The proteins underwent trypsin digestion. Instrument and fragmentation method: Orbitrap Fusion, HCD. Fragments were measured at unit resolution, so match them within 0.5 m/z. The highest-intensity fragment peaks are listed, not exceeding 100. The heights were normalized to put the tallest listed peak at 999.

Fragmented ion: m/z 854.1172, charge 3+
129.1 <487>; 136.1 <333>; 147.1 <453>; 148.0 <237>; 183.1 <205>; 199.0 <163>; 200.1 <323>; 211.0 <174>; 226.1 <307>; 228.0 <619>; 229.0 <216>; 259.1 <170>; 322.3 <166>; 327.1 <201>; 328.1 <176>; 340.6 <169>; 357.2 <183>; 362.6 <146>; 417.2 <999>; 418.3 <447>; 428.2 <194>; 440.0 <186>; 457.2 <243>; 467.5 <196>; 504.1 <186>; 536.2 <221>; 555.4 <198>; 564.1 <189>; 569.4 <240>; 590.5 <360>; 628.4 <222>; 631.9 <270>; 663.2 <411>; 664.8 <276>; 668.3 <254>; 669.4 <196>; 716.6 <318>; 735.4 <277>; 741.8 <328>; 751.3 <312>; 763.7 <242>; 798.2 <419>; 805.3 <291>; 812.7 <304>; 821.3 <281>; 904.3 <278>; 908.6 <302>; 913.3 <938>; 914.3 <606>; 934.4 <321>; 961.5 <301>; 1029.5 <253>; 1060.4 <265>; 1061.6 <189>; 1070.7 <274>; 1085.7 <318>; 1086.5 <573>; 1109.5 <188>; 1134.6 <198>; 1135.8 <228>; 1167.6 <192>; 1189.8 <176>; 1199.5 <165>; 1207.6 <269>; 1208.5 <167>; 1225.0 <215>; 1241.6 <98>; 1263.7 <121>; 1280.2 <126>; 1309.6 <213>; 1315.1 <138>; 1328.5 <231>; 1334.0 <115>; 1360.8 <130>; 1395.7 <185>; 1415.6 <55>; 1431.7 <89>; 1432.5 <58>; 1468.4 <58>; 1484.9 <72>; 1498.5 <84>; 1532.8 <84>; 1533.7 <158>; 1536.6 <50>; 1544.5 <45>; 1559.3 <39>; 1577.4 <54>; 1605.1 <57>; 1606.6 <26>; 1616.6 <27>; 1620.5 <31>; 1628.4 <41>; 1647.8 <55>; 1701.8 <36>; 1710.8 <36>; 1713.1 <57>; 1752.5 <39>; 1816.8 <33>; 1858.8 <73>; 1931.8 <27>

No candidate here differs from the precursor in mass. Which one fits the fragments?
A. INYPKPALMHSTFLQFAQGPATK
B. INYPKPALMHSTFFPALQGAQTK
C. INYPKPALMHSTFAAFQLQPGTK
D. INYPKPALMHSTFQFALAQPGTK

B - INYPKPALMHSTFFPALQGAQTK. The b and y ion matches total 9 for A, 16 for B, 10 for C and 10 for D.

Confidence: 95%
Matched peaks: 129.1 -> y1-H2O | 136.1 -> imm(Y) | 147.1 -> y1 | 200.1 -> a2 | 211.0 -> b2-NH3 | 228.0 -> b2 | 357.2 -> b6^2 | 457.2 -> y9^2 | 504.1 -> y5 | 555.4 -> y15^3 | 668.3 -> b12-H2O^2 | 741.8 -> b13-H2O^2 | 751.3 -> b13^2 | 908.6 -> b16^2 | 913.3 -> y9 | 914.3 -> y9 M+1 | 1029.5 -> b18^2 | 1060.4 -> y10 | 1061.6 -> y10 M+1 | 1085.7 -> y20^2 | 1207.6 -> y11 or b22^2 | 1395.7 -> y13 | 1532.8 -> y14 | 1647.8 -> b14